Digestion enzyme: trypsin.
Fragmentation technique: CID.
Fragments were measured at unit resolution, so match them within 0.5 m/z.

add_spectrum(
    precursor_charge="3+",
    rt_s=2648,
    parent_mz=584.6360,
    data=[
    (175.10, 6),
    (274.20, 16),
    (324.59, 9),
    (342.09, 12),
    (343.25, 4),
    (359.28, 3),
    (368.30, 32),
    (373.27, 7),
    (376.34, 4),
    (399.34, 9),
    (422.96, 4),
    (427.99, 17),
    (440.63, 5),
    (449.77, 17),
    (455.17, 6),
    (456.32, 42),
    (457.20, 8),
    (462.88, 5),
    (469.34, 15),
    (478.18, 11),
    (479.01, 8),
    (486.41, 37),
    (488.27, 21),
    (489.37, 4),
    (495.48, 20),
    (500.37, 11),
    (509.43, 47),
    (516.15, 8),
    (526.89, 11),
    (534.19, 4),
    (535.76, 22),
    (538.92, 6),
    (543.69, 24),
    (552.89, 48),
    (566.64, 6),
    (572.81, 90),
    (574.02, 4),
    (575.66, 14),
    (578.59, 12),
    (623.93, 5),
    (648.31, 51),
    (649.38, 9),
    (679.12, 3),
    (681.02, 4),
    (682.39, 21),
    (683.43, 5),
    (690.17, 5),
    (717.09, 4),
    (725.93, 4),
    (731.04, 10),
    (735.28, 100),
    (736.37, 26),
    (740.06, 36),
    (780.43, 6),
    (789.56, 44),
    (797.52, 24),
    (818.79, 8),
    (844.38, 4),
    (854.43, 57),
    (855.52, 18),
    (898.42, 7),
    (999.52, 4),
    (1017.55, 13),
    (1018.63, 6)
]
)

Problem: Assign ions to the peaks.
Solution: y1+ +R 175.10 | y2+ +V 274.20 | y3+ +V 373.27 | y4+ +D 488.27 | y5+ +C(cam) 648.31 | y5++ 324.59 | y6+ +S 735.28 | y6++ 368.30 | y7+ +Y 898.42 | y7++ 449.77 | y8++ +G 478.18 | y9++ +D 535.76 | b1+ +(tmt)-L 343.25 | b2+ +L 456.32 | b4+ +PE 682.39 | b5+ +D 797.52 | b5++ 399.34 | b6+ +G 854.43 | b6++ 427.99 | b7+ +Y 1017.55 | b7++ 509.43 | b8++ +S 552.89 | b11++ +C(cam)DV 740.06 | b12++ +V 789.56 | y6-H2O++ 359.28 | y8-H2O++ 469.34 | y9-H2O++ 526.89 | b7-H2O+ 999.52 | b7-H2O++ 500.37 | b8-H2O++ 543.69 | b9-H2O++ 623.93 | b11-H2O++ 731.04 | prec-H2O+++ 578.59 | b2+ M+1 457.20 | y4+ M+1 489.37 | y5+ M+1 649.38 | b4+ M+1 683.43 | y6+ M+1 736.37 | b6+ M+1 855.52 | b7+ M+1 1018.63

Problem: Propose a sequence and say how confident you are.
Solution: (tmt)-LLPEDGYSC(cam)DVVR
P(correct): 0.99
Alternatives: none in contention

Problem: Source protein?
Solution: Afadin (AFDN, P55196), residues 934 to 946.

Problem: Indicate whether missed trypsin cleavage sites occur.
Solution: Missed cleavages: none.